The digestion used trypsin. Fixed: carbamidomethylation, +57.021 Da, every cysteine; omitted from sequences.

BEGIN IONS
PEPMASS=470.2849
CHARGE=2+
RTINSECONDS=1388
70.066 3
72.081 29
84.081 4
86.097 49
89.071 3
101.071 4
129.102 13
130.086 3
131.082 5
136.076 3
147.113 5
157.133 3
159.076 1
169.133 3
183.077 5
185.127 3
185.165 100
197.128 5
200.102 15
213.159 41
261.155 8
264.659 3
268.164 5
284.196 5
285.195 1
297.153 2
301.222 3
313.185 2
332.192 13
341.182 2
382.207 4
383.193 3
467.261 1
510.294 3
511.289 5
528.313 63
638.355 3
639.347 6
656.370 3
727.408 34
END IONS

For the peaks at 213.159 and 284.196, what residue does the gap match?
Gap of 71.037 observed, consistent with residue mass 71.037 for alanine (A).

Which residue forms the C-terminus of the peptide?
Lysine, K.

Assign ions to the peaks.
70.066: imm. P
72.081: imm. V
84.081: imm. K-17
86.097: imm. L/I
101.071: imm. Q
129.102: y1-18
130.086: y1-17
147.113: y1
157.133: int IA-28
169.133: int PV-28
185.127: int IA
185.165: a2
197.128: int PV
200.102: int AQ
213.159: b2
261.155: y2
264.659: y5^2+
268.164: int PVA
284.196: b3
297.153: int AQP
313.185: int IAQ
332.192: y3
382.207: int PVAN
511.289: y5-17
528.313: y5
639.347: y6-17
656.370: y6
727.408: y7

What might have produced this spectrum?
VIAQPVANK
Confidence: 0.99

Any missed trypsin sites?
No.

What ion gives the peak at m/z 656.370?
Assignment for m/z 656.370: y6, i.e. the last 6 residues (QPVANK), charge 1+.